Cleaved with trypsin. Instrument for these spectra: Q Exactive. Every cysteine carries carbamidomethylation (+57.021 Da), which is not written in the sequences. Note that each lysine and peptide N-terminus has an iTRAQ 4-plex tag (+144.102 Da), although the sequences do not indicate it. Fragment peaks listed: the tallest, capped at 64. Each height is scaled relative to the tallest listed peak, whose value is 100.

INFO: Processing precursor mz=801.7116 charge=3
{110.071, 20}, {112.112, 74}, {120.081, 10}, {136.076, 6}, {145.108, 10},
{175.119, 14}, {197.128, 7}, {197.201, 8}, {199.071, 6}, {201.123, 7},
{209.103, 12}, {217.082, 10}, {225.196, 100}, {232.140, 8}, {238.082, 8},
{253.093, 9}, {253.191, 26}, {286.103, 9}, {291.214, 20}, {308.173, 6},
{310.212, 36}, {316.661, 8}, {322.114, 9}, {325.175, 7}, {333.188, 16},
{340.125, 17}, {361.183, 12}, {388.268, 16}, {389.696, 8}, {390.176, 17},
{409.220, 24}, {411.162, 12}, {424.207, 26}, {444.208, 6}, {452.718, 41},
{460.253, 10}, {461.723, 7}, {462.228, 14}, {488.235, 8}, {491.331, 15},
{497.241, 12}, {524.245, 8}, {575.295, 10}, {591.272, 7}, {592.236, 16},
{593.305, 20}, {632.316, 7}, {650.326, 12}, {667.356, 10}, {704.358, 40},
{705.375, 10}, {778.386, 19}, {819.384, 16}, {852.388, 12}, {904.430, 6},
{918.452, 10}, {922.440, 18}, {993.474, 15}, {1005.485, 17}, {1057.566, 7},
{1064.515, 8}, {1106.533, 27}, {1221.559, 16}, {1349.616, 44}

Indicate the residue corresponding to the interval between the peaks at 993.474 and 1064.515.
Subtraction gives 71.041, which matches the residue mass of alanine (A) (71.037).

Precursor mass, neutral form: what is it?
2402.113 Da. Working: subtract the proton mass 1.00728 from the m/z, then multiply by 3.

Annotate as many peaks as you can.
y3 +HAY (390.176) | y5 +SN[Deamidated] (592.236) | y7 +FI (852.388) | y10(2+) +ESL (591.272) | b1 +Y (308.173) | b2 +T (409.220) | b4 +PS (593.305) | b5 +G (650.326) | b6 +Q (778.386) | b8 +SG (922.440) | b9 +A (993.474) | b10 +A (1064.515) | b4-H2O (575.295) | b5-H2O (632.316) | b8-H2O (904.430) | int(SN[Deamidated]H-H2O) (322.114) | int(SN[Deamidated]H) (340.125) | int(SN[Deamidated]HA) (411.162) | immonium H (110.071) | immonium F (120.081) | immonium Y (136.076) | tag ion (145.108)

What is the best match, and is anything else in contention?
YTPSGQSGAAASESLFISN[Deamidated]HAY
Confidence in the match: 98%

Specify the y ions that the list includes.
y3, y5, y7 and y10.

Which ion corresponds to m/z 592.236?
It is y5 at m/z 592.236: the last 5 residues (SNHAY), charge 1+.

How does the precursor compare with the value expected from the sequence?
The error is -0.8 ppm, given a calculated m/z of 801.7122.

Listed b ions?
b1, b2, b4, b5, b6, b8, b9 and b10.